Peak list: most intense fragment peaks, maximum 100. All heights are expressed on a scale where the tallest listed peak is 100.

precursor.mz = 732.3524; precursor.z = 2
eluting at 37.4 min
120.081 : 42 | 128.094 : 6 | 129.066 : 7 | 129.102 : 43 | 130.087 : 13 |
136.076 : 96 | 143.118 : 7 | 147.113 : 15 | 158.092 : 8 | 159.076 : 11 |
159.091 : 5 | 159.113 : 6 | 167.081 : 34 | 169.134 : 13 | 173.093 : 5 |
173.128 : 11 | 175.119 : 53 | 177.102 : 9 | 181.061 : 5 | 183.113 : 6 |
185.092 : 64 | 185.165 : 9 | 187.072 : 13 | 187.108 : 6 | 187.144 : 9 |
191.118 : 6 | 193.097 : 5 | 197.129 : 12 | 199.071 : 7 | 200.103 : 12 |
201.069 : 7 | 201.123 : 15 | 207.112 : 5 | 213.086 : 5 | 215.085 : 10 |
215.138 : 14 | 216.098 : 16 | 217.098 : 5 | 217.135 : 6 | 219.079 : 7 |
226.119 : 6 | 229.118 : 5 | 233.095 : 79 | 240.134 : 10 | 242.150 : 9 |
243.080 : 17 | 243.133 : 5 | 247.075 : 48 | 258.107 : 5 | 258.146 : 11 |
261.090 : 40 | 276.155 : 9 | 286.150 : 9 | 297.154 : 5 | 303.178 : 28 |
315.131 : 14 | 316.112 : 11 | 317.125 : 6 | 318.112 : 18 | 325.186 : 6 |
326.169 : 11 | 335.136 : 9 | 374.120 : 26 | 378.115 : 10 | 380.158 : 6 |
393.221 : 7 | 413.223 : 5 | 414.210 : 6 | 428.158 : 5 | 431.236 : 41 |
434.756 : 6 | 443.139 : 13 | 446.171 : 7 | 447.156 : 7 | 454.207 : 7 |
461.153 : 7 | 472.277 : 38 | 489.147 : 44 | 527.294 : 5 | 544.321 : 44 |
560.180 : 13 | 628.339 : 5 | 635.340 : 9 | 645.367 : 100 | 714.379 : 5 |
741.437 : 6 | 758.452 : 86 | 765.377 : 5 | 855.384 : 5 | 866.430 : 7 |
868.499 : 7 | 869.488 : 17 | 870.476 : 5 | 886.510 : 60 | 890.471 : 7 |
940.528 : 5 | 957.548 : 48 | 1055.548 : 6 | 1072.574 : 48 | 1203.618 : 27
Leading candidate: EMMDAQLTLQQR
Probability correct: 99%
Other contenders: nothing close
Mods: none
Calculated mass: 1462.6908 Da
Bond coverage: 10 of 11
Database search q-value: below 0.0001
Taxon: Mus musculus
Neutral mass: 1462.690 Da
Peptide ends: one end was not made by the enzyme
Order not fixed by the main ion series: E1-M2
Peak assignments:
y1: 175.12
y2: 303.18
y3: 431.24
y4: 544.32
y5: 645.37
y6: 758.45
y7: 886.51
y8: 957.55
y9: 1072.57
y10: 1203.62
b2: 261.09
y1-NH3: 158.09
y2-NH3: 286.15
y3-H2O: 413.22
y3-NH3: 414.21
y4-NH3: 527.29
y5-NH3: 628.34
y7-H2O: 868.50
y7-NH3: 869.49
y7-H2O++: 434.76
y8-NH3: 940.53
y9-NH3: 1055.55
b2-H2O: 243.08
b3-H2O: 374.12
b4-H2O: 489.15
b5-H2O: 560.18
a2: 233.10
internal DA-CO: 159.08
internal DA: 187.07
internal LT-CO: 187.14
internal LT-H2O: 197.13
internal AQ: 200.10
internal LT: 215.14
internal MD-CO: 219.08
internal QL: 242.15
internal MD: 247.08
internal DAQ: 315.13
internal MDA: 318.11
internal MMD: 378.12
internal MDAQ: 446.17

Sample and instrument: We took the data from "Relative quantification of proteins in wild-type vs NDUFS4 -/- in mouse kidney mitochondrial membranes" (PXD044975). The biological material was derived from Mus musculus. The sample: material: kidney mitochondrial membranes; genotype: Ndufs4 knockout (-/-); health: Leigh syndrome model; time: age 4-5 weeks. The enzyme used for digestion was trypsin. Measured on Q Exactive HF (HCD).